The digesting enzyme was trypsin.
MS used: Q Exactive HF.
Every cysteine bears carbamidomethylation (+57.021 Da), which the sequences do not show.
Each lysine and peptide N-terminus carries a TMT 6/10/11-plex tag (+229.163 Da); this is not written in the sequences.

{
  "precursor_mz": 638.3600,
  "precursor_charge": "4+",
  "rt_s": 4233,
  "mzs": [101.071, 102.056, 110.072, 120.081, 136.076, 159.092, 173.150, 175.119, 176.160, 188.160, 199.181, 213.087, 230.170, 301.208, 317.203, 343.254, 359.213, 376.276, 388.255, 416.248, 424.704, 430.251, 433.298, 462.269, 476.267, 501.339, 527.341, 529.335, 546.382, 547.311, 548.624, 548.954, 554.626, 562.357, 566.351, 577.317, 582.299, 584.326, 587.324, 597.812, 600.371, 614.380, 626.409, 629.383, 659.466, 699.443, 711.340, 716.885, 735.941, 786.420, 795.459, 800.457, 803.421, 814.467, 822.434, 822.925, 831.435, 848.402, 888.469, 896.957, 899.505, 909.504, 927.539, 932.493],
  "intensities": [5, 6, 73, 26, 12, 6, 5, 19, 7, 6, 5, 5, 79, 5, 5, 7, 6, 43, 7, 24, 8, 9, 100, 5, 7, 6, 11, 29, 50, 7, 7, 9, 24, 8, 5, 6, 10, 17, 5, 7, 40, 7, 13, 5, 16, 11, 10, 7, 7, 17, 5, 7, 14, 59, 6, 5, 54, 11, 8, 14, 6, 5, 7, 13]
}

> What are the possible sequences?
WLAVDHENVRPDMVLLGK
Reliability: good

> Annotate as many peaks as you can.
102.056	Imm-E
110.072	Imm-H
159.092	Imm-W
213.087	internal-PD
230.170	tag ion
376.276	y1
388.255	a1
416.248	b1
433.298	y2
476.267	b6++
501.339	a2
529.335	b2
546.382	y3
554.626	b12+++
597.812	b8++
600.371	b3
629.383	y9++
659.466	y4
699.443	b4
716.885	b10-NH3++
735.941	y11++
800.457	y12++
814.467	b5
822.434	b12-H2O++
822.925	b12-NH3++
831.435	b12++
896.957	b13++
Likely co-fragmented peptide: SPLVM(ox)DVLNIQGVQR (3+, m/z 638.70): y1 175.119, b3 527.341, y5 587.324, b4 626.409, b6 888.469, y8 927.539